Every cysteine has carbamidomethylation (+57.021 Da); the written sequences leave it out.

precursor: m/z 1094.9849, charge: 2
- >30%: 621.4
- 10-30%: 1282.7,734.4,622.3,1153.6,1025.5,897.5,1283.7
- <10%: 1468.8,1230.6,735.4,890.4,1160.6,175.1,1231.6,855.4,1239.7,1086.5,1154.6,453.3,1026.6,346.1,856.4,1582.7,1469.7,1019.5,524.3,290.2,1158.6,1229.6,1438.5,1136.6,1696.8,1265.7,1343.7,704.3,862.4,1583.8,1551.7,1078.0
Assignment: TDEFNNWEQQYLPAYDR [99%]
Modifications: none; Monoisotopic mass: 2187.9498 Da; Matched intensity: 83%; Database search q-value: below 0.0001; Source protein: Small ribosomal subunit protein uS8 (rps8, A9A5I0); Protein positions: 83-99; Taxon: Nitrosopumilus maritimus; Neutral mass: 2187.955 Da
Identified fragments: 175.1 is y1, 290.2 is y2, 453.3 is y3, 524.3 is y4, 621.4 is y5, 734.4 is y6, 897.5 is y7, 1025.5 is y8, 1153.6 is y9, 1282.7 is y10, 1468.8 is y11, 1582.7 is y12, 1696.8 is y13, 346.1 is b3, 1136.6 is y9-NH3, 1265.7 is y10-NH3, 704.3 is b6-NH3, 890.4 is b7-NH3, 1019.5 is b8-NH3, 1438.5 is b11-NH3, 1551.7 is b12-NH3, 622.3 is y5 13C, 735.4 is y6 13C, 1026.6 is y8 13C, 1154.6 is y9 13C, 1283.7 is y10 13C, 1469.7 is y11 13C, 1583.8 is y12 13C

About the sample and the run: The sample originates from Nitrosopumilus maritimus SCM1. Sample details: strain: SCM1; material: whole cells; medium: trace metal clean medium with 1 mM ammonia. For digestion, trypsin was used. For these measurements the instrument was Orbitrap Fusion. Fragments were measured at unit resolution, so match them within 0.5 m/z.